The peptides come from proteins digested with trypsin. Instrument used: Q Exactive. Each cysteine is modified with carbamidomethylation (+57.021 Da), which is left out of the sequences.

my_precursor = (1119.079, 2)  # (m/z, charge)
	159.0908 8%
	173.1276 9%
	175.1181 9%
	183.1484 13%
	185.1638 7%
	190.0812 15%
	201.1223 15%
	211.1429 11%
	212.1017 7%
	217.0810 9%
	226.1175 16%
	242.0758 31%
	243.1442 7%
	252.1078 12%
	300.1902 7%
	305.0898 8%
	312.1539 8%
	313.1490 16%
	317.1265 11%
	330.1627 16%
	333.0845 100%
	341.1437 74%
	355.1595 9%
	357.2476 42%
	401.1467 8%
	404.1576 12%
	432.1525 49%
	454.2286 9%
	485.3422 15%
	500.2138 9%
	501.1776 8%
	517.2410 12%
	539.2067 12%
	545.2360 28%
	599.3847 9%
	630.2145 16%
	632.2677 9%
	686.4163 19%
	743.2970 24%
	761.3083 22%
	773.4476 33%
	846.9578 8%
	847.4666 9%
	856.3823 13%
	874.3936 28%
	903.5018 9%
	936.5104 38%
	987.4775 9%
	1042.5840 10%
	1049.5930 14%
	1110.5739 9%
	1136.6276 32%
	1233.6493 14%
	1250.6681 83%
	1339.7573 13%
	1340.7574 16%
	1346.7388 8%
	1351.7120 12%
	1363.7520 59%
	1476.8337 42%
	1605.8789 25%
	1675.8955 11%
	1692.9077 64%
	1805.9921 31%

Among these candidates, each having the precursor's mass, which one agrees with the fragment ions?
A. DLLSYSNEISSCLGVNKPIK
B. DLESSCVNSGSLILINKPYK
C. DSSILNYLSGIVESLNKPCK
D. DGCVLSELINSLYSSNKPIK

Candidate D: DGCVLSELINSLYSSNKPIK.

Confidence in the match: high, 99%
Annotated peaks: 357.2476: y(3), 485.3422: y(4), 599.3847: y(5), 686.4163: y(6), 773.4476: y(7), 936.5104: y(8), 1049.5930: y(9), 1136.6276: y(10), 1250.6681: y(11), 1363.7520: y(12), 1476.8337: y(13), 1605.8789: y(14), 1692.9077: y(15), 846.9578: y(15)(2+), 1805.9921: y(16), 903.5018: y(16)(2+), 333.0845: b(3), 432.1525: b(4), 545.2360: b(5), 632.2677: b(6), 761.3083: b(7), 874.3936: b(8), 987.4775: b(9), 1233.6493: y(11)-17, 1675.8955: y(15)-17, 743.2970: b(7)-18, 856.3823: b(8)-18, 305.0898: a(3), 404.1576: a(4), 517.2410: a(5), 173.1276: int. LS-28, 183.1484: int. PI-28, 201.1223: int. LS, 211.1429: int. PI, 217.0810: int. SE, 243.1442: int. NK, 300.1902: int. VLS, 312.1539: int. LSE-18, 317.1265: int. GCV, 330.1627: int. LSE, 847.4666: y(15)(2+) M+1